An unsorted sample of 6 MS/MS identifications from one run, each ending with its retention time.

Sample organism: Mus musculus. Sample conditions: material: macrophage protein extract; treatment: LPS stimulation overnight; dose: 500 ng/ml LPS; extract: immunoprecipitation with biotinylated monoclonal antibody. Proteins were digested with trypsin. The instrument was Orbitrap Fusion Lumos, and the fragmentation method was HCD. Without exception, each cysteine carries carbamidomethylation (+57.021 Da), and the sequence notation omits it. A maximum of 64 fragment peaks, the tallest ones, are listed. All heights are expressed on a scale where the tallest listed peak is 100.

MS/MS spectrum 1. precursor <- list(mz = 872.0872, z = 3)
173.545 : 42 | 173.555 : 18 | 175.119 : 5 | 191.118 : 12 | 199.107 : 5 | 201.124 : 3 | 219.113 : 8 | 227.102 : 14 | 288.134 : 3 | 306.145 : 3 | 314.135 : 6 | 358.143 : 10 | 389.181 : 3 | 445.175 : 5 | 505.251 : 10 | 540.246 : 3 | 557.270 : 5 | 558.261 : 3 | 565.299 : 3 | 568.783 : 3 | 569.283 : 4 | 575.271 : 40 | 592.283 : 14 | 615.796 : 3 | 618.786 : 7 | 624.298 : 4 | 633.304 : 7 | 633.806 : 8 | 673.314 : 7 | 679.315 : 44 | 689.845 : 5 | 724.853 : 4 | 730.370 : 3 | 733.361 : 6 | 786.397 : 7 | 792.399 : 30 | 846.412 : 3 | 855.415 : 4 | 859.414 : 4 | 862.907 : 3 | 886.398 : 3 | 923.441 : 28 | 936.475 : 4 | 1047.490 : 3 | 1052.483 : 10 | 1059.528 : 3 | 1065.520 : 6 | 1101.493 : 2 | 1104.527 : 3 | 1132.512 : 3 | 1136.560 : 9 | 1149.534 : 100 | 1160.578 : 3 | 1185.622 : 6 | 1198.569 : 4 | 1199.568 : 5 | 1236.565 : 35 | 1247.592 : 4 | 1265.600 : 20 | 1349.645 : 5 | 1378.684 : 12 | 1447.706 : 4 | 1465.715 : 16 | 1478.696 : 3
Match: AFSTSVSKQEAELSPEMISSGSWR
Estimated confidence: 0.99
Fragment ions:
| m/z | ion |
|---|---|
| 175.119 | y1 |
| 505.251 | y4 |
| 592.283 | y5 |
| 679.315 | y6 |
| 792.399 | y7 |
| 923.441 | y8 |
| 1052.483 | y9 |
| 1149.534 | y10 |
| 575.271 | y10^2 |
| 1236.565 | y11 |
| 618.786 | y11^2 |
| 1349.645 | y12 |
| 1478.696 | y13 |
| 1104.527 | y20^2 |
| 1198.569 | y22^2 |
| 219.113 | b2 |
| 306.145 | b3 |
| 936.475 | b9 |
| 1065.520 | b10 |
| 1136.560 | b11 |
| 568.783 | b11^2 |
| 1265.600 | b12 |
| 633.304 | b12^2 |
| 1378.684 | b13 |
| 689.845 | b13^2 |
| 1465.715 | b14 |
| 733.361 | b14^2 |
| 846.412 | b16^2 |
| 1132.512 | y10-17 |
| 288.134 | b3-18 |
| 389.181 | b4-18 |
| 1247.592 | b12-18 |
| 624.298 | b12-18^2 |
| 1447.706 | b14-18 |
| 724.853 | b14-17^2 |
| 191.118 | a2 |
| 199.107 | int PE-28 |
| 201.124 | int LS |
| 227.102 | int PE |
| 314.135 | int SPE |
| 358.143 | int PEM |
| 445.175 | int SPEM |
| 558.261 | int PEMIS |
| 569.283 | b11^2 M+1 |
| 633.806 | b12^2 M+1 |
Elution time: 51.5 minutes

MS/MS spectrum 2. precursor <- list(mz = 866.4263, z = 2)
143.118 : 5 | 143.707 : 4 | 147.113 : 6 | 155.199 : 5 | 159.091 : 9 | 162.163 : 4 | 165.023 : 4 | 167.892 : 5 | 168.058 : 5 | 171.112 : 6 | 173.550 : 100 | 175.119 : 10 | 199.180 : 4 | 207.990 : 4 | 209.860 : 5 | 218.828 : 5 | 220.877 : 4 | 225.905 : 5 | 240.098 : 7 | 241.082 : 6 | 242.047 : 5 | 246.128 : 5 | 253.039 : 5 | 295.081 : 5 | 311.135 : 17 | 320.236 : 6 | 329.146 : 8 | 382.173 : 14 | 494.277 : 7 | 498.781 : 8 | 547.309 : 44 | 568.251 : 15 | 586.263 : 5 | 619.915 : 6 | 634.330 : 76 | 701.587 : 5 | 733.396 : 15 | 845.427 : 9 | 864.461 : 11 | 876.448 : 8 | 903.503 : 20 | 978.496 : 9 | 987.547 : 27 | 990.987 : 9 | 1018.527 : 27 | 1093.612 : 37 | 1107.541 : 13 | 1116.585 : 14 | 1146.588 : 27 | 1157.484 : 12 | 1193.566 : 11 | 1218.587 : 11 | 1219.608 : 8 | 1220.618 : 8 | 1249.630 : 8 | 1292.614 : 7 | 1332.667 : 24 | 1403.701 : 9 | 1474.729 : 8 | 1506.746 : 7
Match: EQAAWQDGLVPYQAR
Estimated confidence: 0.99
Fragment ions:
| m/z | ion |
|---|---|
| 175.119 | y1 |
| 634.330 | y5 |
| 733.396 | y6 |
| 903.503 | y8 |
| 1018.527 | y9 |
| 1146.588 | y10 |
| 1332.667 | y11 |
| 1403.701 | y12 |
| 1474.729 | y13 |
| 329.146 | b3 |
| 586.263 | b5 |
| 240.098 | b2-18 |
| 241.082 | b2-17 |
| 311.135 | b3-18 |
| 382.173 | b4-18 |
| 568.251 | b5-18 |
| 159.091 | immonium W |
Elution time: 50.8 minutes

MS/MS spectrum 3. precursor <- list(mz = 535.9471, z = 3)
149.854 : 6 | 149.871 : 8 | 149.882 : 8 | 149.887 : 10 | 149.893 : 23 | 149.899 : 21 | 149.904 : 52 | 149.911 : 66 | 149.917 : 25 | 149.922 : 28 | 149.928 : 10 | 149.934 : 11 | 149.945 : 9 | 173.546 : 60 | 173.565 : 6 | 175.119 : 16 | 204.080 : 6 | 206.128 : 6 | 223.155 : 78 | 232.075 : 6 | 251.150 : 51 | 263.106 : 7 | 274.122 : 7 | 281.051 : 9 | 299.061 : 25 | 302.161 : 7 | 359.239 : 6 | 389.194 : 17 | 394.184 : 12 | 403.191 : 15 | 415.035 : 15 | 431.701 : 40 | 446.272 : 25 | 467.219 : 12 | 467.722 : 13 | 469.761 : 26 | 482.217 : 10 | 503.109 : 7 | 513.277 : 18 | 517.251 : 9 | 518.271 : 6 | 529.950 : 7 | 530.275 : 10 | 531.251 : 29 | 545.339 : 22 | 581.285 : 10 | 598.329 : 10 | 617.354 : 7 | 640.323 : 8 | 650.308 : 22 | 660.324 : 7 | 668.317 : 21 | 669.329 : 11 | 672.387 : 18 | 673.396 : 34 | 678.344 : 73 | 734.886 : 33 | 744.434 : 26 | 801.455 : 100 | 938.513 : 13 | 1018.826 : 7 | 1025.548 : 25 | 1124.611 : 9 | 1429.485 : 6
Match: HICAVSHGAQVSALR
Estimated confidence: 0.99
Fragment ions:
| m/z | ion |
|---|---|
| 175.119 | y1 |
| 359.239 | y3 |
| 446.272 | y4 |
| 545.339 | y5 |
| 673.396 | y6 |
| 744.434 | y7 |
| 801.455 | y8 |
| 938.513 | y9 |
| 469.761 | y9^2 |
| 1025.548 | y10 |
| 513.277 | y10^2 |
| 1124.611 | y11 |
| 598.329 | y12^2 |
| 678.344 | y13^2 |
| 734.886 | y14^2 |
| 251.150 | b2 |
| 482.217 | b4 |
| 581.285 | b5 |
| 668.317 | b6 |
| 403.191 | b7^2 |
| 431.701 | b8^2 |
| 467.219 | b9^2 |
| 531.251 | b10^2 |
| 650.308 | b6-18 |
| 394.184 | b7-18^2 |
| 223.155 | a2 |
| 640.323 | a6 |
| 530.275 | precursor-17^3 |
| 204.080 | int CA-28 |
| 232.075 | int CA |
| 274.122 | int IC |
| 467.722 | b9^2 M+1 |
Elution time: 23.1 minutes

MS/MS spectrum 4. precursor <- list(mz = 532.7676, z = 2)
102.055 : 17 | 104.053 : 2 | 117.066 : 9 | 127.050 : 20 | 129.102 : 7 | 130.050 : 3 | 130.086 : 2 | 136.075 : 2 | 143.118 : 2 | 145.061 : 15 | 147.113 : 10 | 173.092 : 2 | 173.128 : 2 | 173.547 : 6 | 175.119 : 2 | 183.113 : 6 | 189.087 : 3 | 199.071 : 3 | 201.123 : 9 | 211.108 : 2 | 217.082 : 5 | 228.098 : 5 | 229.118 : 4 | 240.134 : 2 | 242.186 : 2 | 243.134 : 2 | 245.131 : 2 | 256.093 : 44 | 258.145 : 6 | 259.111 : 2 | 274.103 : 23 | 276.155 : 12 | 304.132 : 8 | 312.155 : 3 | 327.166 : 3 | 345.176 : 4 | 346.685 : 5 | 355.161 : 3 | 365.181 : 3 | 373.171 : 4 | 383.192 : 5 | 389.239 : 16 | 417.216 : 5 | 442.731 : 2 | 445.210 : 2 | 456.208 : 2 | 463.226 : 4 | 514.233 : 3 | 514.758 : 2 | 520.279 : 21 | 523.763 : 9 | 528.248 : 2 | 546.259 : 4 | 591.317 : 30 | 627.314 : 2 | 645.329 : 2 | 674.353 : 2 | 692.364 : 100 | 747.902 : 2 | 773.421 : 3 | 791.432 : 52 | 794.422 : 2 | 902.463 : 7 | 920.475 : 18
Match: GSEVTAMLEK
Estimated confidence: 0.99
Fragment ions:
| m/z | ion |
|---|---|
| 147.113 | y1 |
| 276.155 | y2 |
| 389.239 | y3 |
| 520.279 | y4 |
| 591.317 | y5 |
| 692.364 | y6 |
| 346.685 | y6^2 |
| 791.432 | y7 |
| 920.475 | y8 |
| 145.061 | b2 |
| 274.103 | b3 |
| 373.171 | b4 |
| 129.102 | y1-18 |
| 130.086 | y1-17 |
| 258.145 | y2-18 |
| 674.353 | y6-18 |
| 773.421 | y7-18 |
| 902.463 | y8-18 |
| 127.050 | b2-18 |
| 256.093 | b3-18 |
| 355.161 | b4-18 |
| 456.208 | b5-18 |
| 117.066 | a2 |
| 345.176 | a4 |
| 523.763 | precursor-18^2 |
| 173.092 | int TA |
| 173.128 | int VT-28 |
| 183.113 | int VT-18 |
| 189.087 | int SE-28 |
| 199.071 | int SE-18 |
| 201.123 | int VT |
| 211.108 | int EV-18 |
| 217.082 | int SE |
| 229.118 | int EV |
| 243.134 | int LE |
| 245.131 | int ML |
| 304.132 | int TAM |
| 417.216 | int TAML |
| 445.210 | int AMLE |
| 102.055 | immonium E |
| 104.053 | immonium M |
Elution time: 36.0 minutes

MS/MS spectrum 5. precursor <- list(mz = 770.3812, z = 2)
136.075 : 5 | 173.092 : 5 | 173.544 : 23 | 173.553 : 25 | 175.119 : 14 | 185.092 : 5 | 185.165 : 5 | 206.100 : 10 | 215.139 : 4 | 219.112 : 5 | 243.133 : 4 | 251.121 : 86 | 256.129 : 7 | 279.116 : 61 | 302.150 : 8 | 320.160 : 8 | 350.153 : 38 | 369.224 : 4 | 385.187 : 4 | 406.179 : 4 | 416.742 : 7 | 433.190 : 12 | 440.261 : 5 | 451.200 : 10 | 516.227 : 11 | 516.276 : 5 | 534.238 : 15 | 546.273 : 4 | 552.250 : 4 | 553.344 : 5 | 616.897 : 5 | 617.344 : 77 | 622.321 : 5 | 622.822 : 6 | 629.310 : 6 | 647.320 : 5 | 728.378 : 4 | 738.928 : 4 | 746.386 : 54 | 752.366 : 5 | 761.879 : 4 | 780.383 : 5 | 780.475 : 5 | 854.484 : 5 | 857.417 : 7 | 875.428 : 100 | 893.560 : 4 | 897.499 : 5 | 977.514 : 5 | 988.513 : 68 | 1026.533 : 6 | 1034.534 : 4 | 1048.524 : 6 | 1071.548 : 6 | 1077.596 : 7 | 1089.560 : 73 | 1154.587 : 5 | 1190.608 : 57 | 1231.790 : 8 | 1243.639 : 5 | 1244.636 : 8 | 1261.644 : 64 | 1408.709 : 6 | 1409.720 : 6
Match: MFATTLEEPTMLR
Estimated confidence: 0.99
Fragment ions:
| m/z | ion |
|---|---|
| 175.119 | y1 |
| 617.344 | y5 |
| 746.386 | y6 |
| 875.428 | y7 |
| 988.513 | y8 |
| 1089.560 | y9 |
| 1190.608 | y10 |
| 1261.644 | y11 |
| 1408.709 | y12 |
| 279.116 | b2 |
| 350.153 | b3 |
| 451.200 | b4 |
| 552.250 | b5 |
| 728.378 | y6-18 |
| 857.417 | y7-18 |
| 1071.548 | y9-18 |
| 1243.639 | y11-18 |
| 622.321 | y11-18^2 |
| 433.190 | b4-18 |
| 534.238 | b5-18 |
| 647.320 | b6-18 |
| 251.121 | a2 |
| 173.092 | int AT |
| 215.139 | int TL |
| 219.112 | int FA |
| 243.133 | int LE |
| 302.150 | int FAT-18 |
| 320.160 | int FAT |
| 622.822 | y11-18^2 M+1 |
| 1409.720 | y12 M+1 |
Elution time: 55.2 minutes

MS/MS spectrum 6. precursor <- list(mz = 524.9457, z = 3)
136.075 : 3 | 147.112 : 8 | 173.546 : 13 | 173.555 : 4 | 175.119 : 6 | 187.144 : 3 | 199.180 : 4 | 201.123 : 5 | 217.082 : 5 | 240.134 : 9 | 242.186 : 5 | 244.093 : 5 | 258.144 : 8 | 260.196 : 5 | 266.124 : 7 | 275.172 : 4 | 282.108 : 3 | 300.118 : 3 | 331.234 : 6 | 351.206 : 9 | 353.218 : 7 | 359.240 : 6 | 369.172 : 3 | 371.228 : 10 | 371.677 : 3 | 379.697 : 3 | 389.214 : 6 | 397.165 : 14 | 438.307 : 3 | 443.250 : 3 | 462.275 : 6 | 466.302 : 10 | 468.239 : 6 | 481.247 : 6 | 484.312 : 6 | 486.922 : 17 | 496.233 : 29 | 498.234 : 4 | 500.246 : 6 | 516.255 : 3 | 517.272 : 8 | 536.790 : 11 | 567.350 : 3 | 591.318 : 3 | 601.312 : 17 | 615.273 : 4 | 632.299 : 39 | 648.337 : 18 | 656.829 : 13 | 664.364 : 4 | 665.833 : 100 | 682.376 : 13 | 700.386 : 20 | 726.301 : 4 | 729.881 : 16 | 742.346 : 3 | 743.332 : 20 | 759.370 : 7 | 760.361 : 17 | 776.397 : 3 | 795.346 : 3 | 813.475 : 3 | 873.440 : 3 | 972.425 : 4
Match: EKLITDLQDQNQK
Estimated confidence: 0.99
Fragment ions:
| m/z | ion |
|---|---|
| 147.112 | y1 |
| 275.172 | y2 |
| 389.214 | y3 |
| 517.272 | y4 |
| 632.299 | y5 |
| 760.361 | y6 |
| 873.440 | y7 |
| 258.144 | b2 |
| 371.228 | b3 |
| 484.312 | b4 |
| 700.386 | b6 |
| 813.475 | b7 |
| 500.246 | y4-17 |
| 615.273 | y5-17 |
| 742.346 | y6-18 |
| 743.332 | y6-17 |
| 371.677 | y6-18^2 |
| 240.134 | b2-18 |
| 353.218 | b3-18 |
| 466.302 | b4-18 |
| 567.350 | b5-18 |
| 682.376 | b6-18 |
| 443.250 | int LITD |
Probably co-isolated: AGHMVPSDQGEMALK (3+), giving y2 260.196, b3 266.124, y3 331.234, b4 397.165, y4 462.275, b5 496.233, y5 591.318, y6 648.337, y7 776.397, b8 795.346
Elution time: 29.9 minutes